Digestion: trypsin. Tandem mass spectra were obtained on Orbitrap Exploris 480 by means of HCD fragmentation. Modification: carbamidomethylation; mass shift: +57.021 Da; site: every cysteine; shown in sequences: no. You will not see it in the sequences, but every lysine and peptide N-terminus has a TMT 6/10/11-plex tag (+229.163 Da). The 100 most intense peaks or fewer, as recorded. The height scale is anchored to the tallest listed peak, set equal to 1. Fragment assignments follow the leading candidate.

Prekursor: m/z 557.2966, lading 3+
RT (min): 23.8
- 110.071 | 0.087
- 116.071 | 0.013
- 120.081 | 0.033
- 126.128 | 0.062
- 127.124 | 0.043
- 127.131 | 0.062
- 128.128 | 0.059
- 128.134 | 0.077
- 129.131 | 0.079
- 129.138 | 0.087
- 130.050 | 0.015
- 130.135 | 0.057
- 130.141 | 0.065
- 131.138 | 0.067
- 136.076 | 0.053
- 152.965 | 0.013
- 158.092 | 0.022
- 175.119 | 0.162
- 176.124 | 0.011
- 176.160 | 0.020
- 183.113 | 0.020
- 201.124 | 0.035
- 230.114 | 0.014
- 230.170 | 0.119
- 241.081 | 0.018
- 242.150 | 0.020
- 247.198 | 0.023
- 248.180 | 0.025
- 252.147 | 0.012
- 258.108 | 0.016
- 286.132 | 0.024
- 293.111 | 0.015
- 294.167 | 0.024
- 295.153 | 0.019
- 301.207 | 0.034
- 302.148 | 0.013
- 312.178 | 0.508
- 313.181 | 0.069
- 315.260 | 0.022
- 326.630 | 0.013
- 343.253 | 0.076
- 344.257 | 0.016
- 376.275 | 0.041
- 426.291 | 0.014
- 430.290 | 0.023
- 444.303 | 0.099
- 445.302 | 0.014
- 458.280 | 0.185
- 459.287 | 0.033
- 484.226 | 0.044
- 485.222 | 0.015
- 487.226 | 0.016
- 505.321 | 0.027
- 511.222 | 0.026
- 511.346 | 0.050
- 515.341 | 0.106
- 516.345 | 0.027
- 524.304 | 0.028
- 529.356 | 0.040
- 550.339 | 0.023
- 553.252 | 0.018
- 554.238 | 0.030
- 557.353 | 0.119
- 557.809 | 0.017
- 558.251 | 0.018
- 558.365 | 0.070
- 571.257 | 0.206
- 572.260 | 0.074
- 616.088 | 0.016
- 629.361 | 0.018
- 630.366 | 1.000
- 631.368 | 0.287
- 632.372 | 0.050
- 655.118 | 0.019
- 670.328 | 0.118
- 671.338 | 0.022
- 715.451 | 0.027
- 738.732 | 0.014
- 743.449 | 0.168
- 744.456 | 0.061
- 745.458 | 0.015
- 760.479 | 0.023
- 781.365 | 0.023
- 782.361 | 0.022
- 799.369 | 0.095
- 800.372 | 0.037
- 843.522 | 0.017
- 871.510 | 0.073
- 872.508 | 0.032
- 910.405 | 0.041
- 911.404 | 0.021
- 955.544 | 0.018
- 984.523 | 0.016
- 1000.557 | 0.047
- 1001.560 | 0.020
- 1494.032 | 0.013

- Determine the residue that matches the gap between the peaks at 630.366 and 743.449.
  For a gap of 113.083, the match is leucine or isoleucine (L/I), with residue mass 113.084.

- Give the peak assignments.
  175.119 y1 +R
312.178 y2 +H
484.226 y4 +GD
571.257 y5 +S
286.132 y5(2+)
670.328 y6 +V
799.369 y7 +E
343.253 b1 +L
444.303 b2 +T
515.341 b3 +A
630.366 b4 +D
743.449 b5 +L
871.510 b6 +Q
1000.557 b7 +E
158.092 y1-NH3
294.167 y2-H2O
295.153 y2-NH3
553.252 y5-H2O
554.238 y5-NH3
781.365 y7-H2O
910.405 y8-NH3
426.291 b2-H2O
315.260 a1
715.451 a5
230.114 internal QE-CO
242.150 internal LQ
258.108 internal QE
110.071 imm H
230.170 whole tag
126.128 reporter ion
127.124 reporter ion
127.131 reporter ion
128.128 reporter ion
128.134 reporter ion
129.131 reporter ion
129.138 reporter ion
130.135 reporter ion
130.141 reporter ion
131.138 reporter ion
176.124 y1 M+1
313.181 y2 M+1
344.257 b1 M+1
445.302 b2 M+1
516.345 b3 M+1
572.260 y5 M+1
631.368 b4 M+1
632.372 b4 M+2
744.456 b5 M+1
745.458 b5 M+2
800.372 y7 M+1
872.508 b6 M+1
911.404 y8-NH3 M+1
1001.560 b7 M+1

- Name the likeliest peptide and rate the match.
  LTADLQEVSGDHR - very strong, 99%

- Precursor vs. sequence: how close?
  The theoretical m/z is 557.2951, which gives an error of +2.7 ppm.

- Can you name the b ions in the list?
  b1, b2, b3, b4, b5, b6 and b7.